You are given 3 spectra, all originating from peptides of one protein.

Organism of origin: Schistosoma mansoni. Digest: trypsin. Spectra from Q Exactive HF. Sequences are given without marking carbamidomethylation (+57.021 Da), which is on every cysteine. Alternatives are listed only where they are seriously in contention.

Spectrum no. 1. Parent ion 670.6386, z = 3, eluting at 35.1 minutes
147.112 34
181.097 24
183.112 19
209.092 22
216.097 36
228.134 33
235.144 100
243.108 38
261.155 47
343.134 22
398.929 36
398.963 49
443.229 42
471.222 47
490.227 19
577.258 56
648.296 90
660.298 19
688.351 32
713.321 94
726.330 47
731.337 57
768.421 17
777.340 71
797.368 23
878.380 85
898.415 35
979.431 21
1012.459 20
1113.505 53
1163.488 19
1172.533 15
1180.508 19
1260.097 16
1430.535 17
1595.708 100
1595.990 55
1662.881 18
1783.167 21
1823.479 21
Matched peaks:
| m/z | ion |
|---|---|
| 147.11 | y1+ |
| 261.16 | y2+ |
| 490.23 | y4+ |
| 577.26 | y5+ |
| 648.30 | y6+ |
| 777.34 | y7+ |
| 878.38 | y8+ |
| 979.43 | y9+ |
| 1180.51 | y11+ |
| 660.30 | b6+ |
| 731.34 | b7+ |
| 1163.49 | y11-NH3+ |
| 209.09 | b2-H2O+ |
| 471.22 | b4-H2O+ |
| 713.32 | b7-H2O+ |
| 216.10 | int NT |
| 243.11 | int GNA |
Call: EPYVGNAVSNTTEASNDNK (confidence 99%)
Likely also present: LNTNTATDDFTK (2+), giving b2+ 228.13, y6+ 726.33, y7+ 797.37, y8+ 898.42, y9+ 1012.46, y10+ 1113.51

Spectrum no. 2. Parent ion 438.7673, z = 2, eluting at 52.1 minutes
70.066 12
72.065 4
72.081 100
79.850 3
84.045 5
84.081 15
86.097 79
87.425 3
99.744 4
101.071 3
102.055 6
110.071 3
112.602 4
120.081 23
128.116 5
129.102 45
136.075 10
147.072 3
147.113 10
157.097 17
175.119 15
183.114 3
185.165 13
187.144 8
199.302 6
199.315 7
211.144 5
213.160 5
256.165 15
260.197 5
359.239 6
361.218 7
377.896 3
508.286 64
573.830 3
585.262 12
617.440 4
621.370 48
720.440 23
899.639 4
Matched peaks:
| m/z | ion |
|---|---|
| 175.12 | y1+ |
| 361.22 | y3+ |
| 508.29 | y4+ |
| 621.37 | y5+ |
| 720.44 | y6+ |
| 157.10 | b2+ |
| 256.17 | b3+ |
| 129.10 | a2+ |
| 185.17 | int VL-CO |
| 213.16 | int VL |
| 72.08 | imm(V) |
| 86.10 | imm(L/I) |
| 120.08 | imm(F) |
Call: GVVLFSVR (confidence 99%)

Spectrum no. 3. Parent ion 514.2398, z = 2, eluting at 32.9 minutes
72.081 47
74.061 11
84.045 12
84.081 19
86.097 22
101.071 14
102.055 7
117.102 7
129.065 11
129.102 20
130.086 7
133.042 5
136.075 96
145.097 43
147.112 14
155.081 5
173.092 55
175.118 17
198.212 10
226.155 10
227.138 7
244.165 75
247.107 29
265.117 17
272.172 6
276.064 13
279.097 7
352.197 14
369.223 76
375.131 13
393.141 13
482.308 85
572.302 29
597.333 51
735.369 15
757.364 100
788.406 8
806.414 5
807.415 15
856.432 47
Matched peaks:
| m/z | ion |
|---|---|
| 147.11 | y1+ |
| 244.17 | y2+ |
| 572.30 | y5+ |
| 735.37 | y6+ |
| 129.10 | y1-H2O+ |
| 130.09 | y1-NH3+ |
| 226.16 | y2-H2O+ |
| 227.14 | y2-NH3+ |
| 102.06 | a1+ |
| 265.12 | a2+ |
| 393.14 | int YDN |
| 72.08 | imm(V) |
| 84.05 | imm(E-H2O) |
| 84.08 | imm(K-NH3) |
| 136.08 | imm(Y) |
Call: EYYDNVPK (confidence 99%)
Likely also present: TAVCDIPPR (2+), giving b2+ 173.09, y1+ 175.12, y2+ 272.17, y3+ 369.22, y4+ 482.31, y5+ 597.33, y6+ 757.36, y7+ 856.43

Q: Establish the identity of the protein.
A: dihydropyrimidinase (A0A3Q0KI64).

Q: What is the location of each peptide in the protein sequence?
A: GVVLFSVR (154-161), EPYVGNAVSNTTEASNDNK (517-535), EYYDNVPK (543-550).

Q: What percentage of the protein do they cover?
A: They cover 35 of 581 residues (6%).